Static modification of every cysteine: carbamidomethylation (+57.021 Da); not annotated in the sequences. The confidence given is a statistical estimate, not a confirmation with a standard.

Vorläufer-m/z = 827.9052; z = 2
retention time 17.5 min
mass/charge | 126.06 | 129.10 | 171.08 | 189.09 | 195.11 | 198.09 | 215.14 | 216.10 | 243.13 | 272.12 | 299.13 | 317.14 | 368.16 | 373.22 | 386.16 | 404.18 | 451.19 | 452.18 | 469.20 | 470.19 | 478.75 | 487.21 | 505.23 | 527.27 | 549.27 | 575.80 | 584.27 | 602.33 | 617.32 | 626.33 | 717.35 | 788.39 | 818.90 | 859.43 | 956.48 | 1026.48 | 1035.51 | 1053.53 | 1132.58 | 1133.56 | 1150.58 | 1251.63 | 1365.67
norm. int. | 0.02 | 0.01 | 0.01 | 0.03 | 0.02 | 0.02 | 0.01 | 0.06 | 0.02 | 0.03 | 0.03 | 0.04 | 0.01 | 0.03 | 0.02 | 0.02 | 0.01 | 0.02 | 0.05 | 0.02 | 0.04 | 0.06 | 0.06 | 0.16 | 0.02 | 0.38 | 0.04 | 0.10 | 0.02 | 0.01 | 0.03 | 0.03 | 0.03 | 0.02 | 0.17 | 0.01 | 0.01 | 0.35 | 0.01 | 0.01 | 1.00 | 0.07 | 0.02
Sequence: TSTNTPPPAADTGAPTR
Reliability: near certain, 99%
Close rivals: nothing close
Modifications: none
Theoretical neutral mass: 1653.7958 Da
Mass error: +0.0 ppm
Explained intensity: 94%
Bond coverage: 11 of 16
Source protein: Maintenance of telomere capping protein 1 (SMACR_00555, A0A8S9A306)
Residues: 149-165
Organism: Sordaria macrospora
Neutral mass: 1653.796 Da
Matched peaks: {"171.08": "b2-H2O", "189.09": "b2", "195.11": "int(PP)", "198.09": "int(TN-H2O)", "216.10": "int(TN)", "272.12": "b3-H2O", "299.13": "int(TNT-H2O)", "317.14": "int(TNT)", "373.22": "y3", "386.16": "b4-H2O", "404.18": "b4", "478.75": "y10++", "487.21": "b5-H2O", "505.23": "b5", "527.27": "y11++", "549.27": "int(PPPAAD)", "575.80": "y12++", "584.27": "b6-H2O", "602.33": "y6", "617.32": "y13-H2O++", "626.33": "y13++", "717.35": "y7", "788.39": "y8", "818.90": "prec-H2O++", "859.43": "y9", "956.48": "y10", "1053.53": "y11", "1132.58": "y12-H2O", "1133.56": "y12-NH3", "1150.58": "y12", "1251.63": "y13", "1365.67": "y14"}

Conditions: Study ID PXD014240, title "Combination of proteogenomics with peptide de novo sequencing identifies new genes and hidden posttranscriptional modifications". The sample originates from Sordaria macrospora. Recorded for this sample: strain: R19027 (wild type); genotype: wild type; genome: PRJNA391581; material: mycelium; time: 7 days; medium: BMM liquid medium; method: trypsin digestion, pH 8. Proteolysis was carried out with trypsin.